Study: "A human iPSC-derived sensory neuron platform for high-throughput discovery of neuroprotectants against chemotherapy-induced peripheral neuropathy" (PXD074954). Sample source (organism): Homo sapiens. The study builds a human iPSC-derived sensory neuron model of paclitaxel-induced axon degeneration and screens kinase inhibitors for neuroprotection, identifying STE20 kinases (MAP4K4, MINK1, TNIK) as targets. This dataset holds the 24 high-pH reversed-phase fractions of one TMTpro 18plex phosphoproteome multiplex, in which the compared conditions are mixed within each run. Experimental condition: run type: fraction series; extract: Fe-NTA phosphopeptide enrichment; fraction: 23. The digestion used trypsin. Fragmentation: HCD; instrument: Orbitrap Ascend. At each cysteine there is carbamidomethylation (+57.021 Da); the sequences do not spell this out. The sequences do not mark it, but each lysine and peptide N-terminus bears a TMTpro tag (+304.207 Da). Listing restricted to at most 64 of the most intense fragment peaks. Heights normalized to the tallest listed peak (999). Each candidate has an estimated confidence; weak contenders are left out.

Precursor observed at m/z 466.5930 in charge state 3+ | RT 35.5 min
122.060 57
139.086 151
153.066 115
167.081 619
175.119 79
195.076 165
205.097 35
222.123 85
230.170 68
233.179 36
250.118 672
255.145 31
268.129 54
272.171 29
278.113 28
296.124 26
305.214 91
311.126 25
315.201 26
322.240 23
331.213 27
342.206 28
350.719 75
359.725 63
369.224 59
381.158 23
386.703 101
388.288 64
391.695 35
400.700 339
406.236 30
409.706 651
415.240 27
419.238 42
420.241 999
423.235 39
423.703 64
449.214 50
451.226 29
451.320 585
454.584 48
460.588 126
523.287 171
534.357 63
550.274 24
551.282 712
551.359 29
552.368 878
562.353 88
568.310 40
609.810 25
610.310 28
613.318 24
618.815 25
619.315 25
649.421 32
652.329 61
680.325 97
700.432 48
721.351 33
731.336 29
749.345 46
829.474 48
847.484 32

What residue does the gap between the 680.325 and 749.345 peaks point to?
A difference of 69.020 is observed; it matches serine (S) with dehydration, residue mass 69.021.

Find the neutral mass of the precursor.
1396.757 Da, the result of (m/z minus 1.00728) times 3.

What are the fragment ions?
451.320: y1 +K
552.368: y2 +T
649.421: y3 +P
359.725: y4 2+ +S[-18.0106]
847.484: y5 +E
420.241: b1 +D
551.282: b2 +M
680.325: b3 +E
749.345: b4 +S[-18.0106]
534.357: y2-H2O
700.432: y4-H2O
350.719: y4-H2O 2+
829.474: y5-H2O
415.240: y5-H2O 2+
731.336: b4-H2O
523.287: a2
652.329: a3
721.351: a4
460.588: precursor-H2O 3+
139.086: int. S[-18.0106]P-CO
167.081: int. S[-18.0106]P
250.118: int. S[-18.0106]PT-H2O
268.129: int. S[-18.0106]PT
278.113: int. ES[-18.0106]P-H2O
296.124: int. ES[-18.0106]P
305.214: intact tag

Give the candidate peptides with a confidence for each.
DMES[-18.0106]PTK (strong)

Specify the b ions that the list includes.
b1, b2, b3 and b4.

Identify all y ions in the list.
y1, y2, y3, y4 and y5.

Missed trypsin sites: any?
No missed cleavages.

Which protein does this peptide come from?
Microtubule-associated protein 4 (MAP4, P27816), residues 277 to 283.